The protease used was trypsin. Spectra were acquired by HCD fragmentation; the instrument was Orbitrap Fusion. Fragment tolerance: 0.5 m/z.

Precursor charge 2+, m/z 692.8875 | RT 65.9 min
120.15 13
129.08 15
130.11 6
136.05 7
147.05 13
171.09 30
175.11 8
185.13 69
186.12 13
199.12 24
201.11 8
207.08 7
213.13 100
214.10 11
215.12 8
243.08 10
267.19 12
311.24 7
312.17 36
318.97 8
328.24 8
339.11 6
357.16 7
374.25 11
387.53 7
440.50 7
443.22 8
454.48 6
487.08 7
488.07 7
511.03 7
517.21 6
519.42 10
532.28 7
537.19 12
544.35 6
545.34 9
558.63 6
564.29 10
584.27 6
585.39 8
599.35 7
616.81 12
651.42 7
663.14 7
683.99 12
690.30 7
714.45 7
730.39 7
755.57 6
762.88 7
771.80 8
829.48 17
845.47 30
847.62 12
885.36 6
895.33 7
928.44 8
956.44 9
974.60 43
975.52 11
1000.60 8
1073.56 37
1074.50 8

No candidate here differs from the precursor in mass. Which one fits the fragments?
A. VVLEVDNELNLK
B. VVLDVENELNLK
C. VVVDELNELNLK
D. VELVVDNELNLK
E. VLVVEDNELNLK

It is E, VLVVEDNELNLK. Matched b and y ions per candidate: 10 for A, 9 for B, 7 for C, 6 for D and 12 for E.

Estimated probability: 0.99
Explained peaks: 147.05 y1; 374.25 y3; 730.39 y6; 845.47 y7; 974.60 y8; 1073.56 y9; 537.19 y9^2; 213.13 b2; 312.17 b3; 129.08 y1-18; 243.08 y2-17; 599.35 y5-17; 956.44 y8-18; 185.13 a2; 683.99 p-18^2; 975.52 y8 13C; 1074.50 y9 13C